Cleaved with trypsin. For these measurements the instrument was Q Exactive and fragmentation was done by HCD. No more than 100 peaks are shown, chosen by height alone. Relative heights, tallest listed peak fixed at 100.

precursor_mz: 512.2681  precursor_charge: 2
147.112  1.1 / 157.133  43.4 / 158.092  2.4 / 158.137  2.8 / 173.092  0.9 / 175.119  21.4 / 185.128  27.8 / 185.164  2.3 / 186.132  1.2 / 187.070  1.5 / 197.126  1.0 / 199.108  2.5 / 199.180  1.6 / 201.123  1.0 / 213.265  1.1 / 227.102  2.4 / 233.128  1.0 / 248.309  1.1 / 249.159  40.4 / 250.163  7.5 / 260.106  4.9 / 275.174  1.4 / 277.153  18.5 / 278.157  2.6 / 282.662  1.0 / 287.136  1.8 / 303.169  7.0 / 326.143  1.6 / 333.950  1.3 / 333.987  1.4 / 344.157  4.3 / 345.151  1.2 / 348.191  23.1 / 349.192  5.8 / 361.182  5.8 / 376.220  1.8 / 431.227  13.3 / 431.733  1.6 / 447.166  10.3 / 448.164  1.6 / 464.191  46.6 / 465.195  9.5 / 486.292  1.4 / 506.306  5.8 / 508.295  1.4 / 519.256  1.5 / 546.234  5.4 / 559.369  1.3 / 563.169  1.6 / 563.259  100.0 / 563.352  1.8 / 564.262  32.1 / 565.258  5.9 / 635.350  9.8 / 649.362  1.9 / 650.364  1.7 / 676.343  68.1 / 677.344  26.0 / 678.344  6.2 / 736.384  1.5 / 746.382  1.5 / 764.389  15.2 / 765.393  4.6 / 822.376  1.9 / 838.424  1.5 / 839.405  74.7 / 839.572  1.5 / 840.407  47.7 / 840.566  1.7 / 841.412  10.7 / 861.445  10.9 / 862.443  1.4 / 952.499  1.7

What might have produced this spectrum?
ALYLVCGER - confident

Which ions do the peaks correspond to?
ion	m/z
a2	157.133
y1-17	158.092
a2 iso1	158.137
y1	175.119
b2	185.128
b2 iso1	186.132
internal-GE	187.070
internal-LY-28	249.159
internal-LY-28 iso1	250.163
internal-VCG	260.106
internal-LY	277.153
internal-LY iso1	278.157
y2-17	287.136
y3-17	344.157
b3	348.191
b3 iso1	349.192
y3	361.182
internal-YLV	376.220
y4-17	447.166
y4	464.191
y4 iso1	465.195
y5-17	546.234
y5	563.259
y5 iso1	564.262
y6	676.343
y6 iso1	677.344
y6 iso2	678.344
y7-17	822.376
y7	839.405
y7 iso1	840.407
y7 iso2	841.412

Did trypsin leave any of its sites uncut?
No.

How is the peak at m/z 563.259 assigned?
m/z 563.259 is due to y5, that is, the last 5 residues (VCGER), charge 1+.

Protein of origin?
Insulin-1 (Ins1, P01322), residues 38 to 46; it is shared, with other genes numbering 1.

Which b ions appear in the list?
b2 and b3.